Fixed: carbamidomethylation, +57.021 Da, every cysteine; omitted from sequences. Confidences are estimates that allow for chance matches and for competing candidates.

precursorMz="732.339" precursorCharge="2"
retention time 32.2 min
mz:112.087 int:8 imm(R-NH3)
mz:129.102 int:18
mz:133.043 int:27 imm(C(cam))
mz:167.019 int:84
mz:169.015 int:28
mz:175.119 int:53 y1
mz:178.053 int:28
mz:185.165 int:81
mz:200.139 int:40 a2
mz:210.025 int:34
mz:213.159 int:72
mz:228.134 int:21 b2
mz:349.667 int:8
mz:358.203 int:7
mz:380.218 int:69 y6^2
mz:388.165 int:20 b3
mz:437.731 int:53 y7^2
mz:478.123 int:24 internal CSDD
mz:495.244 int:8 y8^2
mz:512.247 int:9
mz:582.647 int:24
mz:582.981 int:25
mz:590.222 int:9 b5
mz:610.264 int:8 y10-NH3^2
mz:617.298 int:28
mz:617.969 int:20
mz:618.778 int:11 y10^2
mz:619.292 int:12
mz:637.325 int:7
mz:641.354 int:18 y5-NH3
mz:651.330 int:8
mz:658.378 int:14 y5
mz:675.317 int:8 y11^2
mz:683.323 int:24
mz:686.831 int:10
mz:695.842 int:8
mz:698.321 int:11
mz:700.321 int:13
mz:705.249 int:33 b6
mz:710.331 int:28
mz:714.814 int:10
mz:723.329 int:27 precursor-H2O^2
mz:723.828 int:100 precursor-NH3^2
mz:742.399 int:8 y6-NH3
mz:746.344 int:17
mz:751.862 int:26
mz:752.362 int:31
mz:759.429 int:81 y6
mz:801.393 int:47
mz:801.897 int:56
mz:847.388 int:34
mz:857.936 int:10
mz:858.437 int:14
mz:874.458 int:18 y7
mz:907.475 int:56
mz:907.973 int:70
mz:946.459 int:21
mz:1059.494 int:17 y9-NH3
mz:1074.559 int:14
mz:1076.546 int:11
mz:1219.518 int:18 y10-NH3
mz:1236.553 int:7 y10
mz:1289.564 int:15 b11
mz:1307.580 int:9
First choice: NLCSDDTPMVRR (prob. 99%)
PTMs: only the fixed ones
Matched intensity: 41%
Bonds covered: 8 of 11
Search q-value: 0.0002
From protein: Serine/threonine-protein phosphatase 2A 65 kDa regulatory subunit A alpha isoform (PPP2R1A, P30153)
Taxon: Homo sapiens
Precursor neutral mass: 1462.663 Da
Order taken from the database: P8-R11

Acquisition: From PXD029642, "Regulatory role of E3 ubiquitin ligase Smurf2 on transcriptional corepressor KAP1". Derived from Homo sapiens. Recorded for this sample: strain: HEK293T; material: cells; genotype: FLAG-KAP1 overexpression. Proteolysis: trypsin. Data were collected with HCD fragmentation on Q Exactive.